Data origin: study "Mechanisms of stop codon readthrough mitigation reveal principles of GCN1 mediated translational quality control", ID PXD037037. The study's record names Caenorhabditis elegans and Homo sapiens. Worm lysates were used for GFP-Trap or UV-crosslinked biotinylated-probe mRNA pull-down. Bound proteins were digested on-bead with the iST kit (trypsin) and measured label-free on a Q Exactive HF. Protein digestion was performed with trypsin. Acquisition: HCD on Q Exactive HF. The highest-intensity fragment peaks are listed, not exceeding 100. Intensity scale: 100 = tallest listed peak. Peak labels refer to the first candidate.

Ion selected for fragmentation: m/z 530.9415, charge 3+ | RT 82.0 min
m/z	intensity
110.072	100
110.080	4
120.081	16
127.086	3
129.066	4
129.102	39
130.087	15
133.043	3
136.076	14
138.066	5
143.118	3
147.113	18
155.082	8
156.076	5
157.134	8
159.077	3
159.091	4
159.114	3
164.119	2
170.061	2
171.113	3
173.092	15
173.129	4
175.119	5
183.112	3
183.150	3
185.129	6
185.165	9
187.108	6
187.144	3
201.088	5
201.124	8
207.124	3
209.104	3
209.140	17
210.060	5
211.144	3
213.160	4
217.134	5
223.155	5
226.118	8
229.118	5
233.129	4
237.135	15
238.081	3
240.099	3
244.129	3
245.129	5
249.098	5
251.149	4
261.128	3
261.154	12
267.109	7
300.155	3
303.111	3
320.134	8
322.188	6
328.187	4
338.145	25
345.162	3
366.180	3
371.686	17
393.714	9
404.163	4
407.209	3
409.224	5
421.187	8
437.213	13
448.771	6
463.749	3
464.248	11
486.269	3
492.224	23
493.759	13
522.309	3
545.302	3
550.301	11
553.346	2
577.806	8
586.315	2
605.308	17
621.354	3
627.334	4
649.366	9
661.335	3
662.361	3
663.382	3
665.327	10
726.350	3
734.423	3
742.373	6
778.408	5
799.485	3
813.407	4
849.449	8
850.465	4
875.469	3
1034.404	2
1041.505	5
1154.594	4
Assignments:
- Imm-H, 110.072
- y1-H2O, 129.102
- b3, 338.145
- y4, 492.224
- y1, 147.113
- y5, 605.308
- int HV-CO, 209.140
- y6++, 371.686
- a2, 173.092
- y1-NH3, 130.087
- int HV, 237.135
- b4, 437.213
- b9++, 493.759
- y2, 261.154
- b5, 550.301
- y12+++, 464.248
- b6, 665.327
- int VL-CO, 185.165
- int LD-CO, 201.124
- y3, 421.187
- y10++, 577.806
- b3-H2O, 320.134
- b8, 849.449
- int LA-CO, 157.134
- int EH, 267.109
- int LAH, 322.188
- int LA, 185.129
- y6, 742.373
- b2, 201.088
- int HI-CO, 223.155
- int EH-H2O, 249.098
- b7, 778.408
- int LD, 229.118
- y9, 1041.505
- int VLD, 328.187
- y7, 813.407
- y11++, 627.334
- int HI, 251.149
- y3-NH3, 404.163
- y10, 1154.594
- int VL, 213.160
- Imm-C(cam), 133.043
- y2-NH3, 244.129
- y7++, 407.209
- int AH, 209.104
- y8++, 463.749
- int IAC[Carbamidomethyl], 345.162
- int EHV, 366.180
- int DLA, 300.155
Peptide call: AEHVLDLAHIAC[Carbamidomethyl]NK
Certainty: 0.99
Mods: carbamidomethylation on C12; Molecular formula: C68H111N21O21S; Mass error: +2.7 ppm; Share of listed intensity explained: 71%; Backbone bonds with an ion: 12 of 13; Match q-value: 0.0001; From protein: Serine hydroxymethyltransferase (mel-32, P50432); Position in protein: 398-411; Taxon: Caenorhabditis elegans; Neutral mass: 1589.803 Da; Residues whose order the peaks leave open: A1-E2